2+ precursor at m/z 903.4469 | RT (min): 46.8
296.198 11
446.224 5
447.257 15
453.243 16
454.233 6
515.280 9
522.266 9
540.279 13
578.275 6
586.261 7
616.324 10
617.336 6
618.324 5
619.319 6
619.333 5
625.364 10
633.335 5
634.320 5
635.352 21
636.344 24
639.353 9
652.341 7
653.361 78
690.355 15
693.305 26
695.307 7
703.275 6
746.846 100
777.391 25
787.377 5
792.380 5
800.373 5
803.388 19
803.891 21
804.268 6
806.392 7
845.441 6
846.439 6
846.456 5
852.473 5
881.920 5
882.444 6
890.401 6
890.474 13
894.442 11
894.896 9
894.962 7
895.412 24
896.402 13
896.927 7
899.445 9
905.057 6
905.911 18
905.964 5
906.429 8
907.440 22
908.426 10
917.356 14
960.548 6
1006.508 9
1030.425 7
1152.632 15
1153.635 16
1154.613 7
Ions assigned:
| m/z | ion |
|---|---|
| 578.275 | y5 |
| 693.305 | y6 |
| 806.392 | y7 |
| 907.440 | y8 |
| 1006.508 | y9 |
| 746.846 | y13^2 |
| 803.388 | y14^2 |
| 899.445 | b8 |
| 890.401 | y8-17 |
| 296.198 | b3-18 |
| 894.442 | precursor-18^2 |
| 803.891 | y14^2 isotope |
Shortlist: {"ISLPEEMVTIDQTSDK": "fairly high"}
Modifications: none
Chemical formula: C76H128N18O30S
Mass error: +1.6 ppm
Matched intensity: 31%
Backbone bonds with an ion: 7 of 15
Observed mass: 1804.879 Da
Stretches of unproven order: I1-S2, P4-M7, Q12-K16

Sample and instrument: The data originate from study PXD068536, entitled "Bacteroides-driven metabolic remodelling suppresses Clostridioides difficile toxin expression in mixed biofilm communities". The sample is from Phocaeicola dorei CL02T00C15. Experimental condition: strain: CL02T00C15; medium: SAB+ broth. Protein digestion was performed with trypsin. Run on timsTOF Pro.